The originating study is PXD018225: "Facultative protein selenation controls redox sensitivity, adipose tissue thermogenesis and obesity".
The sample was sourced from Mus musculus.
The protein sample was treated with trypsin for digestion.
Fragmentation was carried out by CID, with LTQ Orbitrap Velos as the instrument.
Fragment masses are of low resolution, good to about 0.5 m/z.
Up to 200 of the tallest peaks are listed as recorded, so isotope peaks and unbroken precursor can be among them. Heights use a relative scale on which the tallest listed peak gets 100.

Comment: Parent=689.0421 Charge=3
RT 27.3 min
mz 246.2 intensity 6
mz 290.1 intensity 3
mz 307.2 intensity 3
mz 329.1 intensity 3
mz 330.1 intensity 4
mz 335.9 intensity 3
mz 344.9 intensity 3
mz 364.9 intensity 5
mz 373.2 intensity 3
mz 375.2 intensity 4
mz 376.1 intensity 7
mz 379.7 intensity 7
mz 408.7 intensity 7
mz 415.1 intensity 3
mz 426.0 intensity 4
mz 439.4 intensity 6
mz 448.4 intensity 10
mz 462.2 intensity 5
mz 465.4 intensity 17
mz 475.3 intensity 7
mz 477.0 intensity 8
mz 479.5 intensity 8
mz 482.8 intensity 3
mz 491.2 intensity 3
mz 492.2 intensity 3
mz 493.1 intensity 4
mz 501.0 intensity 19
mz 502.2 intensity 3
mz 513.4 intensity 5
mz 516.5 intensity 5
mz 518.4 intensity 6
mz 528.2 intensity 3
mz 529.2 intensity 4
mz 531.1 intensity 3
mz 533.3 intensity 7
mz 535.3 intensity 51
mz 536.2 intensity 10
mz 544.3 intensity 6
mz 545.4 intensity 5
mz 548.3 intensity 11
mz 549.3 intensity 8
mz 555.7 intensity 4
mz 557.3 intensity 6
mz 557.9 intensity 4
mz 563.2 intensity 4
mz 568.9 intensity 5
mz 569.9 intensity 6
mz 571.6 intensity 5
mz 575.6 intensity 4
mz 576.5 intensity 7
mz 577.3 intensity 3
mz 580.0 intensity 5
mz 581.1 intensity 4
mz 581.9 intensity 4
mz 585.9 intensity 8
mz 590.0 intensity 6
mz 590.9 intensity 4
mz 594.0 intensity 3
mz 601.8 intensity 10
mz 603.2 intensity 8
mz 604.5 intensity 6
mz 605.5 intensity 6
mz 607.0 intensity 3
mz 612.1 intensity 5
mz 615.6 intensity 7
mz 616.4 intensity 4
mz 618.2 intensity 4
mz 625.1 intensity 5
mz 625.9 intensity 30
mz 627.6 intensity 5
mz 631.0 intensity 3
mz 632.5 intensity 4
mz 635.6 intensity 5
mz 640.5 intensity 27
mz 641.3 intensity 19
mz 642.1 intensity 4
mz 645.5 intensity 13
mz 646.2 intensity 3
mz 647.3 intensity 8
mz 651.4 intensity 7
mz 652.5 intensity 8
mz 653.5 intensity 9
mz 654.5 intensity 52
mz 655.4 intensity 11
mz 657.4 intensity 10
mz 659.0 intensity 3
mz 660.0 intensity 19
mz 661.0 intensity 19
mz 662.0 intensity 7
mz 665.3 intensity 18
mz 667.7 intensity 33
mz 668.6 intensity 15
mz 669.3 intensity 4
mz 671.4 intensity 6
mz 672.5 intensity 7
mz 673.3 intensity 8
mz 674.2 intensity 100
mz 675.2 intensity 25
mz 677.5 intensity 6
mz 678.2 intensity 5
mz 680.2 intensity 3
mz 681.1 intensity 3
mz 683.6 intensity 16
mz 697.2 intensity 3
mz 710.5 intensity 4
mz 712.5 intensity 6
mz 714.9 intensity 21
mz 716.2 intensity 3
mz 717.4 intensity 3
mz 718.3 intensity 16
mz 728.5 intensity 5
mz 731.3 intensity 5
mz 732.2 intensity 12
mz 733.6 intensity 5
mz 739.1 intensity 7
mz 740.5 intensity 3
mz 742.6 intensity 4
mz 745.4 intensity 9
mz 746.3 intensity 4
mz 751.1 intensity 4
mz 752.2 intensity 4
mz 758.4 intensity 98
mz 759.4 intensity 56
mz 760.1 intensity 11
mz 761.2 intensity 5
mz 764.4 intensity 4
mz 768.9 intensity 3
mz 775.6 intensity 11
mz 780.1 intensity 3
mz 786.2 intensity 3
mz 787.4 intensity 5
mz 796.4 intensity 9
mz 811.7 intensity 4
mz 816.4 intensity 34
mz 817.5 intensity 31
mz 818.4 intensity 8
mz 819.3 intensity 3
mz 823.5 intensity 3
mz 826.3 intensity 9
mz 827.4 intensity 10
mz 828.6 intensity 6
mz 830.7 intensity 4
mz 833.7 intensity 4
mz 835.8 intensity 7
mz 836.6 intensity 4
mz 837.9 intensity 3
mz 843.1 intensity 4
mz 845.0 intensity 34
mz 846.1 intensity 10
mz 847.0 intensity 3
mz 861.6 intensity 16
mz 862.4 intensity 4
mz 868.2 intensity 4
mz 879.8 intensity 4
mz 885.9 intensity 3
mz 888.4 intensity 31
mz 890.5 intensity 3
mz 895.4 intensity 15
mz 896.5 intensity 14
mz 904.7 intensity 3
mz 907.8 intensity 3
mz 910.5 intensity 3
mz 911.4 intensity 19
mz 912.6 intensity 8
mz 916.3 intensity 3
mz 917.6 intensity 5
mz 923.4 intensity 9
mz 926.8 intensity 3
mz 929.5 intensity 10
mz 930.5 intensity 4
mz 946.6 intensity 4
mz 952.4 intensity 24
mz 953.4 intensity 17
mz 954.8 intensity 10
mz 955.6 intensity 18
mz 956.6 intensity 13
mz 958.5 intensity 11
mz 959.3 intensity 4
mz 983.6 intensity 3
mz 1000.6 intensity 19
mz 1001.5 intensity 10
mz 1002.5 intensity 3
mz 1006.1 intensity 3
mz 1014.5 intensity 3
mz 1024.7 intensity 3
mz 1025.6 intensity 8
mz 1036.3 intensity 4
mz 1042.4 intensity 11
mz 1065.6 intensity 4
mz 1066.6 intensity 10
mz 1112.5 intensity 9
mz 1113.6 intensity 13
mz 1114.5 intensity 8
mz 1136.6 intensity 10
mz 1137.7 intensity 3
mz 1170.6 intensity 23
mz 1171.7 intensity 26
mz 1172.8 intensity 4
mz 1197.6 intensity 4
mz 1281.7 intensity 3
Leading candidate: (+229.16)-TNVSGGAIALGHPLGGSGS(+27.99)R
Certainty: 65%
Other candidates: (+229.16)-TNVSGGAIALGHPLGGS(+27.99)GSR, probability 20%
Same sequence; the site is what is uncertain.
Source protein: 3-ketoacyl-CoA thiolase, mitochondrial (Acaa2, Q8BWT1)
Protein positions: 341-360
Species: Mus musculus
Annotated peaks under the best match:
- y2, 290.1
- y5, 491.2
- b3, 544.3
- y6 or b10-H2O++, 548.3
- b12-H2O++, 645.5
- b12++, 654.5
- y14++, 661.0
- y16++, 718.3
- b6, 745.4
- b6 13C, 746.3
- y8, 758.4
- y8 13C, 759.4
- b7 or b16++, 816.4
- b18++, 888.4
- y9, 895.4
- b8, 929.5
- b8 13C, 930.5
- y10, 952.4
- y10 13C, 953.4
- b9, 1000.6
- b9 13C, 1001.5
- y11, 1065.6
- b10, 1113.6
- b10 13C, 1114.5
- y12, 1136.6
- y12 13C, 1137.7
- b11, 1170.6